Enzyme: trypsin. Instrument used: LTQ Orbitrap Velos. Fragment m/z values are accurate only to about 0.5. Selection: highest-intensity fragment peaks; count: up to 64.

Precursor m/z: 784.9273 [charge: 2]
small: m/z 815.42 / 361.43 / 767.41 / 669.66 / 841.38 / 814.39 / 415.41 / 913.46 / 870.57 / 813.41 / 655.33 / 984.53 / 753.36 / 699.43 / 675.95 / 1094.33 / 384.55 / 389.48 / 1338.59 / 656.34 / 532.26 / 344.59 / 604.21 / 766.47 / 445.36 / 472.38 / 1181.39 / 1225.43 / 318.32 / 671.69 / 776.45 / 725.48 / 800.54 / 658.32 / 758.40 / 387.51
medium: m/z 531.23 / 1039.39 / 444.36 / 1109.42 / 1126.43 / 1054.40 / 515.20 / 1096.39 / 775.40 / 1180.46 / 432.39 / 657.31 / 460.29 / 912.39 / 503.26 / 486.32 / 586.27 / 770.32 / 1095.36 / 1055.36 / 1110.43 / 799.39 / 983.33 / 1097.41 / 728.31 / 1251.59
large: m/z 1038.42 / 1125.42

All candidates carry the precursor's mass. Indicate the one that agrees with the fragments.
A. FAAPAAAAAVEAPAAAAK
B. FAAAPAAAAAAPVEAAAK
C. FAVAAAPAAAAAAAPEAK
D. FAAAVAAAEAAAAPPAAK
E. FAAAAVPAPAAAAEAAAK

The answer is C. A count of matched b and y ions gives 5 for A, 4 for B, 23 for C, 8 for D and 8 for E.

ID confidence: near certain, 99%
Marked peaks:
444.36 → y4
445.36 → y4 iso1
460.29 → b5
503.26 → a6
515.20 → y5
531.23 → b6
532.26 → b6 iso1
586.27 → y6
657.31 → y7
658.32 → y7 iso1
675.95 → y16^2+
699.43 → b8
728.31 → y8
770.32 → b9
799.39 → y9
800.54 → y9 iso1
813.41 → a10
841.38 → b10
870.57 → y10
912.39 → b11
913.46 → b11 iso1
983.33 → b12
984.53 → b12 iso1
1038.42 → y12
1039.39 → y12 iso1
1054.40 → b13
1055.36 → b13 iso1
1109.42 → y13
1110.43 → y13 iso1
1125.42 → b14
1126.43 → b14 iso1
1180.46 → y14
1181.39 → y14 iso1
1251.59 → y15